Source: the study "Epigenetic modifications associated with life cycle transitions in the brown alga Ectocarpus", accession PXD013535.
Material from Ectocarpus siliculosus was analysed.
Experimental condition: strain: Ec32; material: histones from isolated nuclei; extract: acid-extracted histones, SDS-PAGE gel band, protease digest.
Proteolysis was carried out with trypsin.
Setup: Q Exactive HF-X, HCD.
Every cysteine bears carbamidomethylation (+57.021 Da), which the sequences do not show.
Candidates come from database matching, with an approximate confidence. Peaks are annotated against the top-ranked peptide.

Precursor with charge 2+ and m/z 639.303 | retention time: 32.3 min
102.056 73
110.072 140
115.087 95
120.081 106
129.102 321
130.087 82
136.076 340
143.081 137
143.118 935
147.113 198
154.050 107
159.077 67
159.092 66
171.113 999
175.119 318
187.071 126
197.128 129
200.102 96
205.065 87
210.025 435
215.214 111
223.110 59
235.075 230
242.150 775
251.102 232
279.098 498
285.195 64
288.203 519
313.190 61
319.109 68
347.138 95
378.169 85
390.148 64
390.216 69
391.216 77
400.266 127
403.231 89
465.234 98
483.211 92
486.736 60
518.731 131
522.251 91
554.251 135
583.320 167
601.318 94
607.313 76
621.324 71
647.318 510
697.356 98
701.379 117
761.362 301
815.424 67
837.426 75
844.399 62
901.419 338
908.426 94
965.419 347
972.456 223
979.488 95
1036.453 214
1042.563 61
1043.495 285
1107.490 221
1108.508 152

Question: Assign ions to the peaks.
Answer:
115.087,AA-CO internal
143.081,AA internal
143.118,a2
171.113,b2
175.119,y1
200.102,AAG internal
205.065,GM[+15.9949] internal
242.150,b3
288.203,y2
313.190,b4
319.109,GM[+15.9949]N internal
347.138,AAGM[+15.9949] internal
403.231,y3
483.211,y8^2+
486.736,y9-CH4SO^2+
518.731,y9^2+
522.251,y10-CH4SO^2+
554.251,y10^2+
583.320,y5-CH4SO
647.318,y5
761.362,y6
844.399,y7-CH4SO
901.419,y8-CH4SO
965.419,y8
972.456,y9-CH4SO
1036.453,y9
1043.495,y10-CH4SO
1107.490,y10

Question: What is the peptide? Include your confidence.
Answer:
* AVAAGM[+15.9949]NPM[+15.9949]DLR (prob. 99%)

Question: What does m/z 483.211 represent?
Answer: Ion: y8^2+. m/z: 483.211. Corresponds to the last 8 residues (GMNPMDLR), charge 2+.

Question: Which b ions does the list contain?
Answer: b2, b3 and b4.

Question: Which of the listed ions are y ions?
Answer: y1, y2, y3, y5, y6, y8, y9 and y10.

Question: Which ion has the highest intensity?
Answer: m/z 171.113: b2, the first 2 residues (AV), charge 1+.